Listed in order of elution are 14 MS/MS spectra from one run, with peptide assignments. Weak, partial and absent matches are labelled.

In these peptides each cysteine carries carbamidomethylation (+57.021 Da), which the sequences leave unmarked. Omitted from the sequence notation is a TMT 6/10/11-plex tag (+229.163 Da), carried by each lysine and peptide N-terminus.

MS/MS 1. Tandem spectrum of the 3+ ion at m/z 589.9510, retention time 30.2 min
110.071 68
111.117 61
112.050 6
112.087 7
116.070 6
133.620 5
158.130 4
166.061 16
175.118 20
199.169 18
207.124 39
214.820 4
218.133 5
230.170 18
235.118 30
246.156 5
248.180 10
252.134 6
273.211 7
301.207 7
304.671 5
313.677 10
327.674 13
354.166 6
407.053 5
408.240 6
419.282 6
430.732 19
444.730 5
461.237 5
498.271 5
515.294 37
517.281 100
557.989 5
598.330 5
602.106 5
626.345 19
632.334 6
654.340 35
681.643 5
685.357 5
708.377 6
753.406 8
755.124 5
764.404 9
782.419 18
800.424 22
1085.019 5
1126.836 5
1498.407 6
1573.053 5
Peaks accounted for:
immonium H: 110.07
immonium R-NH3: 112.09
y1: 175.12
internal HP-CO: 207.12
tag ion: 230.17
internal HP: 235.12
y2: 246.16
a1: 273.21
b1: 301.21
b4²⁺: 327.67
b6²⁺: 444.73
y5-NH3: 498.27
y5: 515.29
b3: 517.28
y6-H3PO4: 598.33
a4: 626.35
b4: 654.34
y7-H3PO4: 685.36
y8-H3PO4: 782.42
Suggested sequence: ATDHPHPST(+79.97)PATAR
Probability: 90%
Lower-ranked matches: ATDHPHPS(+79.97)TPATAR [5%]
The fragments leave the site open.
Stretches of unproven order: T2-D3, P5-H6, P7-T9, P10-T12

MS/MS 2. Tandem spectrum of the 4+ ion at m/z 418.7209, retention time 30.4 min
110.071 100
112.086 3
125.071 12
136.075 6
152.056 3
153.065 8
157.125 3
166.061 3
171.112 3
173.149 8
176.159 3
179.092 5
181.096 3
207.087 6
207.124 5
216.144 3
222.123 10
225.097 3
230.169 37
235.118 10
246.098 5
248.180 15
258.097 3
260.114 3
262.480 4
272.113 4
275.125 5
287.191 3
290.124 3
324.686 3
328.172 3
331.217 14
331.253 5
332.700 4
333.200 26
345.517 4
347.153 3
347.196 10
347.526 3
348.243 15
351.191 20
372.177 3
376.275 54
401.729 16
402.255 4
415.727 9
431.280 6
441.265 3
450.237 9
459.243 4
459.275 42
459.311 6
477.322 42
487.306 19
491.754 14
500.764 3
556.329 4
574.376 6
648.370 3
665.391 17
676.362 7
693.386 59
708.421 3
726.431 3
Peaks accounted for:
immonium H: 110.07
internal HS-H2O: 207.09
internal PH-CO: 207.12
internal HS: 225.10
tag ion: 230.17
internal PH: 235.12
internal HH: 275.13
b1: 331.22
b4²⁺: 347.20
internal PHH: 372.18
y1: 376.28
b5²⁺: 415.73
a2: 431.28
b2-H2O: 441.27
b6-H2O²⁺: 450.24
b6²⁺: 459.24
b2: 459.28
y2-H2O: 459.31
y2: 477.32
b7-H3PO4²⁺: 500.76
b3: 556.33
y3: 574.38
a4: 665.39
b4-NH3: 676.36
b4: 693.39
Suggested sequence: TQPHHST(+79.97)PTK
Probability: 50%
Lower-ranked matches: TQPHHS(+79.97)TPTK [45%]
The fragments leave the site open.

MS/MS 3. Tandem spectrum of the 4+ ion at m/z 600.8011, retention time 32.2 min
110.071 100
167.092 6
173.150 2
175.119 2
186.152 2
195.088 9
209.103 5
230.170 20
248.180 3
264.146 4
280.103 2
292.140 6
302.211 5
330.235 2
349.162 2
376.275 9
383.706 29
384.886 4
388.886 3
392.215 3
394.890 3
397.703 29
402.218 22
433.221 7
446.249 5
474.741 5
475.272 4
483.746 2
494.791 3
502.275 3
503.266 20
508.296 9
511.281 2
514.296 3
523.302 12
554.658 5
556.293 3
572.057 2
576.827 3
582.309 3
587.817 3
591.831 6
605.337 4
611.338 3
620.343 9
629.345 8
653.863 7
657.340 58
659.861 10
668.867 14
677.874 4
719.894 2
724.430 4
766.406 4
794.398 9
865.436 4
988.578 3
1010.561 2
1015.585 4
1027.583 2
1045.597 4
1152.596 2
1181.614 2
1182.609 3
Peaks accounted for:
immonium H: 110.07
internal GH-CO: 167.09
internal GH: 195.09
internal HA: 209.10
tag ion: 230.17
internal PGH: 292.14
y3²⁺: 302.21
internal PGHG: 349.16
y1: 376.28
b6²⁺: 397.70
b2: 402.22
b7²⁺: 433.22
b8-H2O²⁺: 474.74
a3: 475.27
b8²⁺: 483.75
y8-H3PO4²⁺: 494.79
b3: 503.27
y9-H3PO4²⁺: 523.30
b4-H2O: 582.31
y10-H3PO4²⁺: 591.83
y11-H3PO4²⁺: 620.34
a5: 629.35
b5: 657.34
y12-H3PO4²⁺: 668.87
a6: 766.41
b6: 794.40
b7: 865.44
y8-H3PO4: 988.58
y9-H3PO4: 1045.60
Suggested sequence: GDTPGHATPGHGGATSS(+79.97)ARK
Probability: 50%
Lower-ranked matches: GDTPGHATPGHGGATS(+79.97)SARK [25%]; GDTPGHATPGHGGAT(+79.97)SSARK [20%]
The fragments leave the site open.

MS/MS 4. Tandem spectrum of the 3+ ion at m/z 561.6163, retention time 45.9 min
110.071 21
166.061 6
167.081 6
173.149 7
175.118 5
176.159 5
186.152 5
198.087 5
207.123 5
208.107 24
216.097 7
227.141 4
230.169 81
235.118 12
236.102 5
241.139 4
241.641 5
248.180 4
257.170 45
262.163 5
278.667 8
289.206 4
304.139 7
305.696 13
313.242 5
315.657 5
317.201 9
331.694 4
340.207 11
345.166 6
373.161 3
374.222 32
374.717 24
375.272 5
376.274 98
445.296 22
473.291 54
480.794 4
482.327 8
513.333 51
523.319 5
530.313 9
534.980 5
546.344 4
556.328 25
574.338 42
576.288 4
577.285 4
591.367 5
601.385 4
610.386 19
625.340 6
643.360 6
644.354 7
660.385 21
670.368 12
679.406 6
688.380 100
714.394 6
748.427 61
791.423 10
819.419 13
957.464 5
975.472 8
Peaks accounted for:
immonium H: 110.07
internal TN-H2O: 198.09
internal PH-CO: 207.12
internal TN: 216.10
tag ion: 230.17
internal PH: 235.12
y2²⁺: 257.17
a1: 289.21
y3²⁺: 305.70
b1: 317.20
y4-H3PO4²⁺: 340.21
b2: 374.22
y1: 376.27
a3: 445.30
b3: 473.29
y2: 513.33
a4: 546.34
b4-H2O: 556.33
b4: 574.34
y3: 610.39
a5: 660.39
b5-H2O: 670.37
y4-H3PO4: 679.41
b5: 688.38
a6: 791.42
b6: 819.42
b8-H3PO4: 975.47
Suggested sequence: SGVTNMSS(+79.97)PHK
Probability: 98%
Lower-ranked matches: none found
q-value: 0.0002
Stretches of unproven order: S7-S8

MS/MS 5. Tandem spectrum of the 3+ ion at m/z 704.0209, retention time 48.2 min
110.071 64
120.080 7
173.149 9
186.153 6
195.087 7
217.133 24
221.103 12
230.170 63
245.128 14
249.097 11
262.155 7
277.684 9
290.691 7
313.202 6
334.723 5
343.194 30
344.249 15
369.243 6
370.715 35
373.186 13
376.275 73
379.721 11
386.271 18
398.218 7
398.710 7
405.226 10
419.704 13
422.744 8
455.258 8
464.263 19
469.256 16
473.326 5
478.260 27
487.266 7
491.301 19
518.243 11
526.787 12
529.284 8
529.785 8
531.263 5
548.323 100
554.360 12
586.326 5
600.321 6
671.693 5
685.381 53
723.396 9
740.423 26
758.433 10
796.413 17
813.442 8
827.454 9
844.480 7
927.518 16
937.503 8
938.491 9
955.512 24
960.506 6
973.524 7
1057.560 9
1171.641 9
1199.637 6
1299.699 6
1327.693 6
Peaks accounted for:
immonium H: 110.07
immonium F: 120.08
internal HG: 195.09
internal PF-CO: 217.13
tag ion: 230.17
internal PF: 245.13
b3-H3PO4²⁺: 277.68
b4-H3PO4²⁺: 313.20
y4²⁺: 343.19
b5-H3PO4²⁺: 370.72
internal QPF: 373.19
y1: 376.28
b1: 386.27
y5-H2O²⁺: 398.22
y5-NH3²⁺: 398.71
b5²⁺: 419.70
b7-H3PO4²⁺: 478.26
y2: 491.30
b7-H2O²⁺: 518.24
b8-H3PO4²⁺: 526.79
y7²⁺: 529.28
y7²⁺ iso1: 529.79
y3: 548.32
b3-H3PO4: 554.36
b9-H3PO4²⁺: 600.32
y4: 685.38
b5-H3PO4: 740.42
y5-NH3: 796.41
y5: 813.44
b6-H3PO4: 827.45
b7-H3PO4: 955.51
y6: 960.51
y7: 1057.56
b9-H3PO4: 1199.64
b10-H3PO4: 1327.69
Suggested sequence: RVS(+79.97)ADSQPFQHGDK
Probability: 99%
Lower-ranked matches: none found
Stretches of unproven order: V2-D5, S6-Q7

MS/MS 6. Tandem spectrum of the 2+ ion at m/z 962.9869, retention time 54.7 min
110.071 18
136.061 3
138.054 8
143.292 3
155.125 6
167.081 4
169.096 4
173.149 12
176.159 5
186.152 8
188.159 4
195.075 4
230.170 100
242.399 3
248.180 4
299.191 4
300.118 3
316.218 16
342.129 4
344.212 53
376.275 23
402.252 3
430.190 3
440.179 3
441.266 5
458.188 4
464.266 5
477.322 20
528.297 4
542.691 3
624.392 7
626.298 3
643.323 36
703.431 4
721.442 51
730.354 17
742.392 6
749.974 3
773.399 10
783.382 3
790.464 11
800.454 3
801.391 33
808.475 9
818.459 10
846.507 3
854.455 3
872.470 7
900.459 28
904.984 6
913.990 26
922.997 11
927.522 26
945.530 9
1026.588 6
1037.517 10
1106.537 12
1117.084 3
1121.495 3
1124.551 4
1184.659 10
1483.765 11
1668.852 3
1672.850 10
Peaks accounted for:
immonium H: 110.07
tag ion: 230.17
internal PSD: 300.12
a1: 316.22
b1: 344.21
y1: 376.28
b2: 441.27
internal PSDSA: 458.19
y6-H3PO4²⁺: 464.27
y2: 477.32
b3: 528.30
y3: 624.39
b4-NH3: 626.30
b4: 643.32
y4-H2O: 703.43
y4: 721.44
b5: 730.35
y12-H3PO4²⁺: 742.39
a6: 773.40
b6-H2O: 783.38
y5-H3PO4: 790.46
b6: 801.39
a7: 872.47
b7: 900.46
parent-H3PO4²⁺: 913.99
y6-H3PO4: 927.52
y7-H3PO4: 1026.59
b8: 1037.52
b9-H3PO4: 1106.54
y9-H3PO4: 1184.66
y12-H3PO4: 1483.77
Suggested sequence: NPSDSAVHS(+79.97)PFTK
Probability: 99%
Lower-ranked matches: none found
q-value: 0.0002
Stretches of unproven order: none

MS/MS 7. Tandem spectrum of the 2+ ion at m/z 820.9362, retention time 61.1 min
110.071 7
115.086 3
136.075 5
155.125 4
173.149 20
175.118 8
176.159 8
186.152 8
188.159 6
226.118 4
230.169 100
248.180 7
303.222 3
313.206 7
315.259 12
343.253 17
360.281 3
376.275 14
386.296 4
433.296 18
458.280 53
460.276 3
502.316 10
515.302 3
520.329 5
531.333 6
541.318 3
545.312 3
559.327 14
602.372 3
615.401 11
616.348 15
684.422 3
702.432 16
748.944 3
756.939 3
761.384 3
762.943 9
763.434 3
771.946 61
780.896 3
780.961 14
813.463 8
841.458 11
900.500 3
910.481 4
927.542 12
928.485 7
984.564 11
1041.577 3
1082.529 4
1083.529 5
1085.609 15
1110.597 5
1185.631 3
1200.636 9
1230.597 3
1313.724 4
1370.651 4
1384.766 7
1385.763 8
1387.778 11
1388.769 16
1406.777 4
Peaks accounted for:
internal PQ: 226.12
tag ion: 230.17
a1: 315.26
b1: 343.25
y1: 376.28
y2: 433.30
b2: 458.28
y3-H3PO4: 502.32
a3: 531.33
b3-H2O: 541.32
b3: 559.33
y4-H3PO4: 615.40
b4: 616.35
y5-H3PO4: 702.43
parent-H3PO4²⁺: 771.95
a6: 813.46
b6: 841.46
a7: 900.50
b7-H2O: 910.48
y7-H3PO4: 927.54
b7: 928.49
y8-H3PO4: 984.56
b8: 1041.58
y9-H3PO4: 1085.61
b9-H3PO4: 1110.60
y10-H3PO4: 1200.64
Suggested sequence: LDTGPQSLS(+79.97)GK
Probability: 98%
Lower-ranked matches: none found
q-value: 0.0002
Stretches of unproven order: P5-Q6

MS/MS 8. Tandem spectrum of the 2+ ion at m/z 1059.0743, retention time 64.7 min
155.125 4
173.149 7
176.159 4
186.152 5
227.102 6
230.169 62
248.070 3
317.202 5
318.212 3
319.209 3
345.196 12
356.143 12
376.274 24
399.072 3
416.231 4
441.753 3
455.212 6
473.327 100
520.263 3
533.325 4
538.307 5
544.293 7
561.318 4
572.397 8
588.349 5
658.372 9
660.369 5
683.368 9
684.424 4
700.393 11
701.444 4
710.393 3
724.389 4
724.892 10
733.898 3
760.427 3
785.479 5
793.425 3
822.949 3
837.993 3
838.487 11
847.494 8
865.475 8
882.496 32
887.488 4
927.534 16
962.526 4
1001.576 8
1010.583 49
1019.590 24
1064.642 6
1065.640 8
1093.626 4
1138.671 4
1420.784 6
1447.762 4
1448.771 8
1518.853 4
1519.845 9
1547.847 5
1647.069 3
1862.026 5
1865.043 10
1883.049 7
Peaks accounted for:
tag ion: 230.17
a1: 317.20
b1: 345.20
internal PEE: 356.14
y1: 376.27
b2: 416.23
internal PEEV: 455.21
y2: 473.33
b3: 544.29
y3: 572.40
b4-NH3: 683.37
b4: 700.39
y4: 701.44
b11-H3PO4²⁺: 724.39
y13-H3PO4²⁺: 837.99
b6-H3PO4: 882.50
y6: 927.53
b11-H3PO4: 1447.76
Suggested sequence: DAQRLS(+79.97)PIPEEVPK
Probability: 99%
Lower-ranked matches: none found
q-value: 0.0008
Stretches of unproven order: L5-I8, P9-E10

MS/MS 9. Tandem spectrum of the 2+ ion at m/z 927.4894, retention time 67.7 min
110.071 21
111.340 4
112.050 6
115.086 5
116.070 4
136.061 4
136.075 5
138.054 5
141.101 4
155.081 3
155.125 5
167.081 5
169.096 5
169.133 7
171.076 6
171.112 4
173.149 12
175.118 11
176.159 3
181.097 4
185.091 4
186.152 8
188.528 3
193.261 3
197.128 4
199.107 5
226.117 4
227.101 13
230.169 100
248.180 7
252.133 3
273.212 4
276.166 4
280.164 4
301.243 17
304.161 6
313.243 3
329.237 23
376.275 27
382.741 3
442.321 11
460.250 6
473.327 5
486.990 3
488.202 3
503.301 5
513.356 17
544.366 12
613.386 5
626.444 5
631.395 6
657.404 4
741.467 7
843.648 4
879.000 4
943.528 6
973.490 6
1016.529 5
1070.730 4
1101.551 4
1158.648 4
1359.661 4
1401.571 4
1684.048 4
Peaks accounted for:
tag ion: 230.17
a1: 301.24
b1: 329.24
y1: 376.28
b2: 442.32
b3: 513.36
y3: 544.37
y4-H3PO4: 613.39
b4: 626.44
b5: 741.47
b7: 943.53
Suggested sequence: VIAIDSDAES(+79.97)PAK
Probability: 80%
Lower-ranked matches: VIAIDS(+79.97)DAESPAK [20%]
The fragments leave the site open.

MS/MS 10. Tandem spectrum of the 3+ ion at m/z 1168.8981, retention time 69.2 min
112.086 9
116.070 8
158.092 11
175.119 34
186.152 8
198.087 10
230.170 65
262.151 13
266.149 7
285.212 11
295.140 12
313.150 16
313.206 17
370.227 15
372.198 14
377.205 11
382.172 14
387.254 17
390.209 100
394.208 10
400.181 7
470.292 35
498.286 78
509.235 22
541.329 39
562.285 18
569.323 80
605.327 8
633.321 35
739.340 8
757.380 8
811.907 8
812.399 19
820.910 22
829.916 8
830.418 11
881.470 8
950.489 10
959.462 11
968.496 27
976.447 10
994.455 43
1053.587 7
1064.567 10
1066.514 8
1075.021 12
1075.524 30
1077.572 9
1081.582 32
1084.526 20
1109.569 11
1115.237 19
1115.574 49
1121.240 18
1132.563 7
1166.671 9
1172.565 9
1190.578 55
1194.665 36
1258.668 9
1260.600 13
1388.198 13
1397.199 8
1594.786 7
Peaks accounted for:
immonium R-NH3: 112.09
y1-NH3: 158.09
y1: 175.12
tag ion: 230.17
y2: 262.15
internal PPA: 266.15
internal PSQ-H2O: 295.14
internal PSQ: 313.15
b2-CH4SO: 370.23
y3-H2O: 372.20
b1: 377.21
y3: 390.21
internal PPAQ: 394.21
internal PSQS: 400.18
b3-CH4SO: 498.29
internal PPAQD: 509.24
b3: 562.29
b4-CH4SO: 569.32
a4: 605.33
b4: 633.32
y6: 739.34
y15-H3PO4²⁺: 820.91
b7-CH4SO: 881.47
b8-CH4SO: 968.50
y9-H2O: 976.45
y9: 994.46
y20-H3PO4²⁺: 1075.02
y10-H2O: 1075.52
b9-CH4SO: 1081.58
y11-H2O: 1172.57
y11: 1190.58
b10-CH4SO: 1194.67
b10: 1258.67
Suggested sequence: M(+15.99)GQAPSQSLLPPAQDQPRS(+79.97)PVPSAFSDQSR
Probability: 90%
Lower-ranked matches: none found
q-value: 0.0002
Stretches of unproven order: G2-Q3, P5-L10, P11-S19, P20-V21, P22-A24, F25-D27

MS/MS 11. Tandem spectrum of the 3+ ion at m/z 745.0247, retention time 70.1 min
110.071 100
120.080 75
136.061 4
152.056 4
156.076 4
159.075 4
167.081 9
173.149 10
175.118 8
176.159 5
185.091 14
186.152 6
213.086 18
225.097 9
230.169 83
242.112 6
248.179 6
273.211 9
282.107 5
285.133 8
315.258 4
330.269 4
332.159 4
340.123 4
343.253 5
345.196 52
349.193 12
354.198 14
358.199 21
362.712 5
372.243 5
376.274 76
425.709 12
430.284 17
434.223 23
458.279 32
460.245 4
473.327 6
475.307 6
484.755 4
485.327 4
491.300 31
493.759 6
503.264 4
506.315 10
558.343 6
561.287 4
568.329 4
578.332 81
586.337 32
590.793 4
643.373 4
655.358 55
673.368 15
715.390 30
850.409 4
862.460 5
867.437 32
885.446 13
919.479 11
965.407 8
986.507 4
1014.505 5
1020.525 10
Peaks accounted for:
immonium H: 110.07
immonium F: 120.08
internal TG: 159.08
internal PD-CO: 185.09
internal PD: 213.09
internal HS: 225.10
tag ion: 230.17
internal FH: 285.13
internal HSD: 340.12
b1: 345.20
y4-H2O²⁺: 349.19
y4²⁺: 358.20
y1: 376.27
a2: 430.28
b2: 458.28
y6²⁺: 460.25
y2: 491.30
a3: 558.34
y8²⁺: 561.29
b3-H2O: 568.33
y3: 578.33
b3: 586.34
b4-H3PO4: 655.36
y4: 715.39
y5: 862.46
b6-H3PO4: 867.44
y6: 919.48
b6: 965.41
b7-H3PO4: 1014.51
y7: 1020.53
Suggested sequence: DLQS(+79.97)PDFTTGFHSDK
Probability: 95%
Lower-ranked matches: none found
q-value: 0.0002
Stretches of unproven order: S4-D6

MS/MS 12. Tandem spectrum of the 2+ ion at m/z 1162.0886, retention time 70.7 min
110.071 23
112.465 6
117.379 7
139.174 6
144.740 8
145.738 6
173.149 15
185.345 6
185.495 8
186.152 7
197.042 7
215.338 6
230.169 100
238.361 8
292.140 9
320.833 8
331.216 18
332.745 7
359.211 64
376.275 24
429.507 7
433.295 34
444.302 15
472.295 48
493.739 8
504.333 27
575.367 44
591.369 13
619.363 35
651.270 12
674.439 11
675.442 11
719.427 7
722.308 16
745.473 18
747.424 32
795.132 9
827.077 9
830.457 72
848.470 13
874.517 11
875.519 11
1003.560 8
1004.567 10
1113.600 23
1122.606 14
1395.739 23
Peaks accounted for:
immonium H: 110.07
tag ion: 230.17
internal PGH: 292.14
a1: 331.22
b1: 359.21
y1: 376.28
y2: 433.30
a2: 444.30
b2: 472.30
y3: 504.33
y4: 575.37
a3: 591.37
b3: 619.36
internal PGHTEE: 651.27
y5: 674.44
a4: 719.43
y6: 745.47
b4: 747.42
b5-H3PO4: 830.46
y7: 874.52
y7 iso1: 875.52
y8: 1003.56
y8 iso1: 1004.57
y12: 1395.74
Suggested sequence: ELFQT(+79.97)PGHTEEAVAAGK
Probability: 90%
Lower-ranked matches: ELFQTPGHT(+79.97)EEAVAAGK [10%]
The fragments leave the site open.
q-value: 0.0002
Stretches of unproven order: P6-T9

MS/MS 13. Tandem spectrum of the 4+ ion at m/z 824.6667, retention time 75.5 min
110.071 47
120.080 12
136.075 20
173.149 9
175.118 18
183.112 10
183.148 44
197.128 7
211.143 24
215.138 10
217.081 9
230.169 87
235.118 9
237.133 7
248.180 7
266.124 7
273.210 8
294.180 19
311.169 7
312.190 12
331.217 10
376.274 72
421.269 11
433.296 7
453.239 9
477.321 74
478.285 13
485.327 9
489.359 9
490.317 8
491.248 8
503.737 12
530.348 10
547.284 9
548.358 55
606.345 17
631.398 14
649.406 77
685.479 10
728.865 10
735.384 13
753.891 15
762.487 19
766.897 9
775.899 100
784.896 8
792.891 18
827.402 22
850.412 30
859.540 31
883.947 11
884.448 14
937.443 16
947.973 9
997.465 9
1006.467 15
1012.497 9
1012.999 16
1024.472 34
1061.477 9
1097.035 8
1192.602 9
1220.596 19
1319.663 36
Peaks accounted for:
immonium H: 110.07
immonium F: 120.08
internal PL-CO: 183.15
internal PV: 197.13
internal PL: 211.14
internal LT: 215.14
internal SE: 217.08
tag ion: 230.17
internal VH: 237.13
internal HQ: 266.12
internal PLT-H2O: 294.18
internal PLT: 312.19
b1: 331.22
y1: 376.27
y6-H2O²⁺: 421.27
y2: 477.32
b2: 478.29
y3-H2O: 530.35
y3: 548.36
b3: 606.35
y4-H2O: 631.40
y4: 649.41
b11²⁺: 728.87
b4: 735.38
y5: 762.49
b12²⁺: 792.89
b13-H3PO4²⁺: 827.40
b5: 850.41
y6: 859.54
b14-H3PO4²⁺: 883.95
b14-H3PO4²⁺ iso1: 884.45
b6: 937.44
b15-H3PO4²⁺: 947.97
b7-H2O: 1006.47
b16-H3PO4²⁺: 1012.50
b16-H3PO4²⁺ iso1: 1013.00
b7: 1024.47
b16²⁺: 1061.48
a9: 1192.60
b9: 1220.60
b10: 1319.66
Suggested sequence: TFQEDSSPVVHQS(+79.97)LQEVSEPLTATK
Probability: 99%
Lower-ranked matches: none found
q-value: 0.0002
Stretches of unproven order: P8-V9, S13-E16, V17-E19

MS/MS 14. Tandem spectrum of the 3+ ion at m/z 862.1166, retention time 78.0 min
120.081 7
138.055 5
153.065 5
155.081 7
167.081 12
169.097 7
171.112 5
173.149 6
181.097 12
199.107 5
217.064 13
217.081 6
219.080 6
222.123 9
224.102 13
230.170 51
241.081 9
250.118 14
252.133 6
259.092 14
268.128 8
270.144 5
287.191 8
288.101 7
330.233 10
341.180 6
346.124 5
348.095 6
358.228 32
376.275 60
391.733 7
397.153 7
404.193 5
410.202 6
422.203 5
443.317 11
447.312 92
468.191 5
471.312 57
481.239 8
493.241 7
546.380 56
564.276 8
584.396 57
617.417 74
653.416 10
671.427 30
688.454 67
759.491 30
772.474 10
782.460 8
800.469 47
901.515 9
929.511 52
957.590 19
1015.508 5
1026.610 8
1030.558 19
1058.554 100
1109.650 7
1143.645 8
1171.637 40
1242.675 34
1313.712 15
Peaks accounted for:
internal AV: 171.11
internal PT-H2O: 181.10
internal PT: 199.11
internal SE: 217.08
internal AM(+15.99): 219.08
tag ion: 230.17
internal EE-H2O: 241.08
internal PTA-H2O: 252.13
internal EE: 259.09
internal PTA: 270.14
b1: 287.19
a2: 330.23
internal PTAA: 341.18
internal SEE: 346.12
b2: 358.23
y1: 376.28
a3: 443.32
y2: 447.31
b3: 471.31
y3: 546.38
b4: 584.40
y4: 617.42
b5-H2O: 653.42
b5: 671.43
y5: 688.45
y6: 759.49
a6: 772.47
b6-H2O: 782.46
b6: 800.47
a7: 901.52
b7: 929.51
y8: 957.59
y9-H3PO4: 1026.61
a8: 1030.56
b8: 1058.55
a9: 1143.65
b9: 1171.64
b10: 1242.68
b11: 1313.71
Suggested sequence: GAILSEEELAAM(+15.99)S(+79.97)PTAAAVAK
Probability: 98%
Lower-ranked matches: none found
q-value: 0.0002
Stretches of unproven order: M12-S13, P14-T15

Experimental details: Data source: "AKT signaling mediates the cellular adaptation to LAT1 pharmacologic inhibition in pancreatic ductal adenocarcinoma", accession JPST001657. The sample material stems from Homo sapiens. Proteins were proteolysed with trypsin. What were the spectra measured on? Q Exactive.